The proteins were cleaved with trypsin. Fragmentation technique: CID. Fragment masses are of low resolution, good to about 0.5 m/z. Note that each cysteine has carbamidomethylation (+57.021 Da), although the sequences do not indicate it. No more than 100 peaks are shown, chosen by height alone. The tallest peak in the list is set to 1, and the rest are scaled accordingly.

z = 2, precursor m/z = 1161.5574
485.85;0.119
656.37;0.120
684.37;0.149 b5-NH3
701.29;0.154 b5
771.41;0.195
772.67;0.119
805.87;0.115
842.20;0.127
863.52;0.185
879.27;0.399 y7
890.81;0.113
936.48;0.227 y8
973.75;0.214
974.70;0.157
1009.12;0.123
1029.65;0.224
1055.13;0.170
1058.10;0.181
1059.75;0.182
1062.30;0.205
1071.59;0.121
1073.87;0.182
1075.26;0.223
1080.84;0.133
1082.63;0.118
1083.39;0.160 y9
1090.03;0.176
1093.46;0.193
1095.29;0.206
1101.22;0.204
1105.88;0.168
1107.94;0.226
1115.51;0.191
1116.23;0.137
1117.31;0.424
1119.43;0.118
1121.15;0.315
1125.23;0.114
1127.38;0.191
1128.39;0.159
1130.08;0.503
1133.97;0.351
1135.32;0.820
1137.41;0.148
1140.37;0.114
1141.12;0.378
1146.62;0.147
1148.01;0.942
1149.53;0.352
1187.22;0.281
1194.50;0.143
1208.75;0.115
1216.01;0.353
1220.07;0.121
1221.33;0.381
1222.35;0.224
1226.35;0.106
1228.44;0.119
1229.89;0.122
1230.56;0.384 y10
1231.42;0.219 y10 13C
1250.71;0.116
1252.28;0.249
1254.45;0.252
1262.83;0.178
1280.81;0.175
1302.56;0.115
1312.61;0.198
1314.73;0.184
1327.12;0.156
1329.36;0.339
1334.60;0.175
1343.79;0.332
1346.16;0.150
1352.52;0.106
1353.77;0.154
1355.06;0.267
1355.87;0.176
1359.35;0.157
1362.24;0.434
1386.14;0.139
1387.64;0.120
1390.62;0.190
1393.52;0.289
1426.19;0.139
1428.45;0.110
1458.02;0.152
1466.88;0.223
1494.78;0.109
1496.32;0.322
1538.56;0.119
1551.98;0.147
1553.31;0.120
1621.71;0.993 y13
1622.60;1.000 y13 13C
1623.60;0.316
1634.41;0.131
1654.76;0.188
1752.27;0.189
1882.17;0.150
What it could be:
1) YNFYLPFFFFGPIMTFDR: high, 90%
Modifications: none
Explained intensity: 16%
Cleavages seen: 5 of 17
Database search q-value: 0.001
Neutral mass: 2321.100 Da